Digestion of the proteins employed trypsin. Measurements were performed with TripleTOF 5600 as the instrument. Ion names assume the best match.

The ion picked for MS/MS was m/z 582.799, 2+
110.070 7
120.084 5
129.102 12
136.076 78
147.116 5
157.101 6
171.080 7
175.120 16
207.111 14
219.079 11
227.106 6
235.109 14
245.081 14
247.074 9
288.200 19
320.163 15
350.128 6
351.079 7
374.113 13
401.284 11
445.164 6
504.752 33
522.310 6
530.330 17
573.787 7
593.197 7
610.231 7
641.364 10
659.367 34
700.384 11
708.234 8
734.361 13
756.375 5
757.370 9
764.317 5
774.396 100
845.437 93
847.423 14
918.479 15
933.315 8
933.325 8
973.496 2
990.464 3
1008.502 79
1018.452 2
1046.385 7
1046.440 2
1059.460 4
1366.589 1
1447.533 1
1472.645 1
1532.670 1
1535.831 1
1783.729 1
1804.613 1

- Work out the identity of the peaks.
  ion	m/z
a2	129.102
immonium Y	136.076
y1	175.120
internal YA-CO	207.111
internal YA	235.109
y2	288.200
b3	320.163
y3	401.284
y8^2	504.752
y4	530.330
prec-H2O^2	573.787
y5-H2O	641.364
y5	659.367
y6-H2O	756.375
y6-NH3	757.370
b7	764.317
y6	774.396
y7	845.437
b9	990.464
y8	1008.502

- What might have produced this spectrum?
  1. GVYADEEILR, probability 0.99